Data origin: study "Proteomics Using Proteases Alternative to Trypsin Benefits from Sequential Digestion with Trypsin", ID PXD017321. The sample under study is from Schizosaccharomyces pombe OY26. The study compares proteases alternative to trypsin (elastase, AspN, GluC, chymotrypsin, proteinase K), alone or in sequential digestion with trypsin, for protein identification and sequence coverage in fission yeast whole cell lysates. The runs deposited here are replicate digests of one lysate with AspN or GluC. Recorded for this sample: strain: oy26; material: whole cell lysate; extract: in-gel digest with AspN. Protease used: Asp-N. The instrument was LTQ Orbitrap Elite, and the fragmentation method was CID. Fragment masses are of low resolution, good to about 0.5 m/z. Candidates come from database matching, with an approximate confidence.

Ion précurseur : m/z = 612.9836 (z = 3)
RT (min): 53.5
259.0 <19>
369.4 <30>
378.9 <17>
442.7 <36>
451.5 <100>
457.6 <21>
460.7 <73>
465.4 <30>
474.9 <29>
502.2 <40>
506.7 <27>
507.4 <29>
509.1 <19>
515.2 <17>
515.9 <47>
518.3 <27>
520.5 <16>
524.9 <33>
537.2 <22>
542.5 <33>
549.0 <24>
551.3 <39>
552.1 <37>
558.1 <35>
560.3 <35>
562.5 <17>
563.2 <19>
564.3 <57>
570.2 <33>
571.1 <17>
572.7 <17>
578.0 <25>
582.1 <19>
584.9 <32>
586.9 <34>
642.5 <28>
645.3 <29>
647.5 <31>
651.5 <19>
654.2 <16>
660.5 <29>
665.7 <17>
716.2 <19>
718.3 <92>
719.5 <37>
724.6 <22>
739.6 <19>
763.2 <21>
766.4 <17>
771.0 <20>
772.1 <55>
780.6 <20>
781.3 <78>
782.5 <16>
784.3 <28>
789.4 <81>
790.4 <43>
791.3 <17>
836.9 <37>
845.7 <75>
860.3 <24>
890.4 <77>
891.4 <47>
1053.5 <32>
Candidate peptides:
* EKREQLYTAAEKIEE, probability 50%
* EKREQIYTAAEKIEE, probability 50%
Interpreted peaks (top candidate): 259.0 is y2-H2O, 465.4 is b7-H2O(2+), 518.3 is y4, 524.9 is b8(2+), 560.3 is b9(2+), 570.2 is y14(3+), 647.5 is y5 or y11(2+), 651.5 is b11-H2O(2+), 654.2 is b5-NH3, 660.5 is b11(2+), 718.3 is y6, 719.5 is y6 M+1, 724.6 is b12(2+), 766.4 is b6-H2O, 784.3 is b6, 789.4 is y7, 845.7 is b14(2+), 890.4 is y8, 891.4 is y8 M+1, 1053.5 is y9